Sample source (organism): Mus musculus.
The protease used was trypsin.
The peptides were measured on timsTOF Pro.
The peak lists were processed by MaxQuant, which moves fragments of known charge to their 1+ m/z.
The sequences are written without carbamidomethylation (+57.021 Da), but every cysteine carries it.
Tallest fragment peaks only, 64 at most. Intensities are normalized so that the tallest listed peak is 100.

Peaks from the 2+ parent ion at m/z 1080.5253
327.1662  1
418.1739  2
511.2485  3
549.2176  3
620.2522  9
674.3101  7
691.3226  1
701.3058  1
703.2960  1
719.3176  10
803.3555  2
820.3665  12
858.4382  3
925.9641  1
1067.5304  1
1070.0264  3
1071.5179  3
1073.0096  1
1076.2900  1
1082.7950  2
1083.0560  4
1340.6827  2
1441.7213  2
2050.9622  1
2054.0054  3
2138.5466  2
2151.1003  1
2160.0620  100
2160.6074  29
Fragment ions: int. TPQ (327.1662) | b4 (418.1739) | y5 (511.2485) | b5 (549.2176) | b6 (620.2522) | y6 (674.3101) | a7 (691.3226) | b7-H2O (701.3058) | b7 (719.3176) | b8 (820.3665) | y8 (858.4382) | precursor-H2O^2 (1071.5179) | y13 (1340.6827) | y14 (1441.7213)
Candidate sequences:
* SGCLMAVTPQGSIAIYGGYSK (confidence 90%)
Calculated mass: 2159.0391 Da
Error: -1.4 ppm
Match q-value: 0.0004
Species: Mus musculus
Neutral mass: 2159.036 Da
Residues whose order the peaks leave open: S1-L4, P9-I13, A14-I15, G17-K21